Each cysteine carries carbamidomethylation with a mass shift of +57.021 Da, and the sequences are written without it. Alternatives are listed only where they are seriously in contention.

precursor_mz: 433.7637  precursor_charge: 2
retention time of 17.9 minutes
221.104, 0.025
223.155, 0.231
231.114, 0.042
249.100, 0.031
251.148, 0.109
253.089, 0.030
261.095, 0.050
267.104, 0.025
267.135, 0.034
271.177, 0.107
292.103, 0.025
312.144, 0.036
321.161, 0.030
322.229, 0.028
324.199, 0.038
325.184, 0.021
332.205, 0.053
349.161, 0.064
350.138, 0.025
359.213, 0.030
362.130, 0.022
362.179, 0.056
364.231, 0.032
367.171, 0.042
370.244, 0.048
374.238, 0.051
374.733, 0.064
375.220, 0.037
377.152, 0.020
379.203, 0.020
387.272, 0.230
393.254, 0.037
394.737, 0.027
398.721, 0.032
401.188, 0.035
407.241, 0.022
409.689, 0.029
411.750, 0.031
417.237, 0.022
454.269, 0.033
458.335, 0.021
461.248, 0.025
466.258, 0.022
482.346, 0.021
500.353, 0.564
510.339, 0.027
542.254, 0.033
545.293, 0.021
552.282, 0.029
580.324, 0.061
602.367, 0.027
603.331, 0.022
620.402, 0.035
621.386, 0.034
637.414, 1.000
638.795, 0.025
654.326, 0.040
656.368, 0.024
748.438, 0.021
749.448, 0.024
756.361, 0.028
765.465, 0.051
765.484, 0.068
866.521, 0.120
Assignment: TQHIVLR
Reliability: 0.99
Alternatives: none
Theoretical neutral mass: 865.5134 Da
Precursor error: -0.6 ppm
Share of listed intensity explained: 63%
Bond coverage: 4 of 6
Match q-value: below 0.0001
Order not fixed by the main ion series: V5-R7
Peak labels:
221.104, 0.025 <?>
223.155, 0.231 <internal HI-CO>
231.114, 0.042 <?>
249.100, 0.031 <?>
251.148, 0.109 <internal HI>
253.089, 0.030 <?>
261.095, 0.050 <?>
267.104, 0.025 <?>
267.135, 0.034 <?>
271.177, 0.107 <y2-NH3>
292.103, 0.025 <?>
312.144, 0.036 <?>
321.161, 0.030 <?>
322.229, 0.028 <?>
324.199, 0.038 <?>
325.184, 0.021 <?>
332.205, 0.053 <?>
349.161, 0.064 <b3-H2O>
350.138, 0.025 <?>
359.213, 0.030 <?>
362.130, 0.022 <?>
362.179, 0.056 <?>
364.231, 0.032 <?>
367.171, 0.042 <b3>
370.244, 0.048 <y3-NH3>
374.238, 0.051 <?>
374.733, 0.064 <y6-NH3++>
375.220, 0.037 <?>
377.152, 0.020 <?>
379.203, 0.020 <?>
387.272, 0.230 <y3>
393.254, 0.037 <?>
394.737, 0.027 <?>
398.721, 0.032 <?>
401.188, 0.035 <?>
407.241, 0.022 <?>
409.689, 0.029 <?>
411.750, 0.031 <?>
417.237, 0.022 <?>
454.269, 0.033 <?>
458.335, 0.021 <?>
461.248, 0.025 <?>
466.258, 0.022 <?>
482.346, 0.021 <y4-H2O>
500.353, 0.564 <y4>
510.339, 0.027 <?>
542.254, 0.033 <?>
545.293, 0.021 <?>
552.282, 0.029 <?>
580.324, 0.061 <?>
602.367, 0.027 <?>
603.331, 0.022 <?>
620.402, 0.035 <?>
621.386, 0.034 <?>
637.414, 1.000 <y5>
638.795, 0.025 <?>
654.326, 0.040 <?>
656.368, 0.024 <?>
748.438, 0.021 <y6-NH3>
749.448, 0.024 <?>
756.361, 0.028 <?>
765.465, 0.051 <y6>
765.484, 0.068 <?>
866.521, 0.120 <parent>

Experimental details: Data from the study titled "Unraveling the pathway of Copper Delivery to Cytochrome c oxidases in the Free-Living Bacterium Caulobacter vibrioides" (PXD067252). The sample was obtained from Caulobacter vibrioides NA1000. The sample: strain: NA1000; material: whole cells. Proteolytic enzyme: trypsin. The mass spectrometer was timsTOF Pro.